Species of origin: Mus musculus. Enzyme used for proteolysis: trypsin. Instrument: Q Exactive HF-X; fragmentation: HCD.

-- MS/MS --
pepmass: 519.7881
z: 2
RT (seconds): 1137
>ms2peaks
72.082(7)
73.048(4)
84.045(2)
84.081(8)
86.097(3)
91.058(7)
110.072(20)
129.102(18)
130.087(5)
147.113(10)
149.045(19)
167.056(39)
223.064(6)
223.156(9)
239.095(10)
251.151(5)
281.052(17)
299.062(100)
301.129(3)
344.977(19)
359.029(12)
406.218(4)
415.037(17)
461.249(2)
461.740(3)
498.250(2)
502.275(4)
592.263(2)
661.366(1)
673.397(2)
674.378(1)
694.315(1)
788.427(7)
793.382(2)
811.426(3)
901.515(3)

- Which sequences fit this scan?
  HLNEEIRK
Chance of being right: 0.98

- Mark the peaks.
  84.045 [imm E-H2O]; 84.081 [imm K-NH3]; 86.097 [imm L/I]; 110.072 [imm H]; 129.102 [y1-H2O]; 130.087 [y1-NH3]; 147.113 [y1]; 223.156 [a2]; 251.151 [b2]; 674.378 [y5]; 788.427 [y6]; 901.515 [y7]

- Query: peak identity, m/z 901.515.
  The m/z 901.515 peak is y7, meaning the last 7 residues (LNEEIRK), charge 1+.

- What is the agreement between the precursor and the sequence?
  Calculated m/z 519.7882 implies an error of -0.1 ppm.